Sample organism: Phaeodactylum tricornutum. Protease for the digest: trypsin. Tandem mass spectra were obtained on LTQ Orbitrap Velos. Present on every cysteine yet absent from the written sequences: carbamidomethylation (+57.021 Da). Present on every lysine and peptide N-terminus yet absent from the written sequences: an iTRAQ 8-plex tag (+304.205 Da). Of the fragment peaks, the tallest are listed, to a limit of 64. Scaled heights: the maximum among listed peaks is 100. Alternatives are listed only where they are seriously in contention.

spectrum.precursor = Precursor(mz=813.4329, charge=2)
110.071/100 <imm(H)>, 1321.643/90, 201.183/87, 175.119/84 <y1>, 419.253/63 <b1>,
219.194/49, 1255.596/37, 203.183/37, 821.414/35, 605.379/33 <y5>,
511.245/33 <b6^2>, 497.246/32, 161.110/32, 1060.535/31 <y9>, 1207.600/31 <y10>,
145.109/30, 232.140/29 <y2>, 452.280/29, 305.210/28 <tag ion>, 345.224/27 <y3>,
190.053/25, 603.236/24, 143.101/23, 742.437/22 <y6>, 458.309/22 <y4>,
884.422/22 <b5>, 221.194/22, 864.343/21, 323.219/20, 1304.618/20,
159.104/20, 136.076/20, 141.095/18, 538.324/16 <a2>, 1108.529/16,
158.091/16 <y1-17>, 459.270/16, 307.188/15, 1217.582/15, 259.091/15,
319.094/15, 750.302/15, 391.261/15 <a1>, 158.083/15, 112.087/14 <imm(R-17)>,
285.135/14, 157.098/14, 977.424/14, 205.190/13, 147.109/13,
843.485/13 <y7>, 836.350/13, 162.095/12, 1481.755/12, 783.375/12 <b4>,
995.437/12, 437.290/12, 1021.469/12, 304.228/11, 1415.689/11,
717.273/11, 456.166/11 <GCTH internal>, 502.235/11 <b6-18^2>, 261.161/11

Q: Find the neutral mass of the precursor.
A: 1624.851 Da, where the mass equals 2 times (m/z − 1.00728).

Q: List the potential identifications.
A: NFGCTHFIIGR (0.99)

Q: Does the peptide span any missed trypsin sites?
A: No missed cleavages.

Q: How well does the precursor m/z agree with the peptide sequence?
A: Theory gives m/z 813.4298; the error is then +3.8 ppm.

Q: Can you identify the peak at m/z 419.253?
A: m/z 419.253 is due to b1, that is, the first residue (N), charge 1+.

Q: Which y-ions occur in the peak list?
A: y1, y2, y3, y4, y5, y6, y7, y9 and y10.